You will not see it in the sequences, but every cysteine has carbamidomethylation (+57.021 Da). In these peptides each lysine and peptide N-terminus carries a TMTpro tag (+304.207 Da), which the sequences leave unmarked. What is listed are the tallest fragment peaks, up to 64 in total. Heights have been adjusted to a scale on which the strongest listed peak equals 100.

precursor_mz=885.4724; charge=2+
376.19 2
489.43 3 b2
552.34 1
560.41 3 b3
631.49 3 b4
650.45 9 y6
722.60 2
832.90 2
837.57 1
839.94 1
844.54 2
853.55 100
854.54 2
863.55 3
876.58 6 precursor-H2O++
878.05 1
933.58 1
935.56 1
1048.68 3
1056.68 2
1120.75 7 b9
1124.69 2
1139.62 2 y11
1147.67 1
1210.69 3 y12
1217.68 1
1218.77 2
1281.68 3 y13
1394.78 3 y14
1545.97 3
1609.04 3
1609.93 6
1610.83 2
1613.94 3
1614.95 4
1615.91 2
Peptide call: ALAAGM[Oxidation]GIDSSTVTR
How sure: 99%
Modifications: oxidation on M6
Error: -0.6 ppm
Matched intensity: 22%
Bonds covered: 5 of 14
Observed mass: 1768.930 Da

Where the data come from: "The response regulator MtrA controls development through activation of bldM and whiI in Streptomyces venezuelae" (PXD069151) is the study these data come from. The sample was sourced from Streptomyces venezuelae. Experimental condition: strain: NRRL B-65442; material: mycelium from agar colonies; time: 5 days; mixed channels: wild type and mtrA deletion, each on MYM agar and R2YE agar; genome: NZ_CP018074.1. The protein sample was treated with trypsin for digestion. Fragmentation was carried out by CID, with Orbitrap Eclipse as the instrument. Fragment m/z values are accurate only to about 0.5.